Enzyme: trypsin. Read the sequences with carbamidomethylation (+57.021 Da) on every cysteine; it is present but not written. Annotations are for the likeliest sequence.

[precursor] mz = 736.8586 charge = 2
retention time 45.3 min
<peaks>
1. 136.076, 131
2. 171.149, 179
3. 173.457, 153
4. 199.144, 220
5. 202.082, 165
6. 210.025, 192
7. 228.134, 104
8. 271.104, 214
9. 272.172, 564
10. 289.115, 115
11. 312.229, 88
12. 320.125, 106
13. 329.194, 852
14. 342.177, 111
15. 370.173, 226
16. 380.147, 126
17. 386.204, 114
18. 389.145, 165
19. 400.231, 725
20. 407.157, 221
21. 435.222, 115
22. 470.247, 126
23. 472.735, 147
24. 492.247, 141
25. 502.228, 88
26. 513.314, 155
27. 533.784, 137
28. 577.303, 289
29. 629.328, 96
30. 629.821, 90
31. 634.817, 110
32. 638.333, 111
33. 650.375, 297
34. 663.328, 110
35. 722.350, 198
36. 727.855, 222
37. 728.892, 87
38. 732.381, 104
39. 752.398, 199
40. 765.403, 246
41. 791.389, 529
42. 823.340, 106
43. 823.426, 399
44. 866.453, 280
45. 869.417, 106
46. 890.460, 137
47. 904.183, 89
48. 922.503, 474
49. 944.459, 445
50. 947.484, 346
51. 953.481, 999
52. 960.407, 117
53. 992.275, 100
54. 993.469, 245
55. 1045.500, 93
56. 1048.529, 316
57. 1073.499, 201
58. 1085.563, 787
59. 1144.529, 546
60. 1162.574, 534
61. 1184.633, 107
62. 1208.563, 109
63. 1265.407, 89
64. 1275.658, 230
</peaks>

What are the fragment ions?
- y(3), 329.194
- y(4), 400.231
- y(5), 513.314
- y(6), 650.375
- y(7), 765.403
- y(8), 866.453
- y(9), 953.481
- y(10)(2+), 533.784
- y(11)(2+), 577.303
- y(12)(2+), 634.817
- y(13)(2+), 663.328
- b(3), 320.125
- b(4), 407.157
- b(9), 960.407
- b(10), 1073.499
- b(11), 1144.529
- b(4)-H2O, 389.145
- b(5)-H2O, 502.228
- a(10), 1045.500
- parent-H2O(2+), 727.855

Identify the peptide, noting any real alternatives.
#1 FGDSISTDHIAPGR (0.99)
Further peaks fit a co-eluting peptide: VVINTGVGEAVSNSK [z=2] - b(2) 199.144, b(3) 312.229, y(4) 435.222, y(8) 791.389, y(9) 890.460, y(10) 947.484, y(11) 1048.529, y(12) 1162.574, y(13) 1275.658